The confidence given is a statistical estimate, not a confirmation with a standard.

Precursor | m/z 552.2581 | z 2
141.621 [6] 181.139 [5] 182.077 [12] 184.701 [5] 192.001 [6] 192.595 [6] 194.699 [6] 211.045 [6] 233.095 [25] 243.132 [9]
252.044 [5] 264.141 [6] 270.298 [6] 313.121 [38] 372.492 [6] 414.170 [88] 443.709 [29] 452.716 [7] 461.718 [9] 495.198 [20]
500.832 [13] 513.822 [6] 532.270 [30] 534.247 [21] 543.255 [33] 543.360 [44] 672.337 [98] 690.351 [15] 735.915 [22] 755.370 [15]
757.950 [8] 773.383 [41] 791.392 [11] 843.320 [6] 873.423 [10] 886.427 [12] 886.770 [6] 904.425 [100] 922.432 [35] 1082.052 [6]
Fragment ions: 313.121 y2 +MY, 414.170 y3 +T, 873.423 y7, 690.351 b6, 791.392 b7 +T, 922.432 b8 +M, 461.718 b8²⁺, 672.337 b6-H2O, 773.383 b7-H2O, 904.425 b8-H2O, 452.716 b8-H2O²⁺, 543.255 precursor-H2O²⁺, 233.095 int. TM
Possible identities:
- ETSKMITMY | very high
Molecular formula: C47H78N10O16S2
Precursor error: -2.0 ppm
Matched intensity: 61%
From protein: Exportin-7 (XPO7, Q9UIA9)
Residues: 801-809

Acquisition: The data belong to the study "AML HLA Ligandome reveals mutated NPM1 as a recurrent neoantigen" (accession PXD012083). The sample was sourced from Homo sapiens. Conditions of this sample: material: peripheral blood mononuclear cells; clinical group: acute myeloid leukemia; extract: HLA-bound peptides (immunoprecipitation). Measurement was carried out with no protease digestion. MS2 fragmentation method: CID.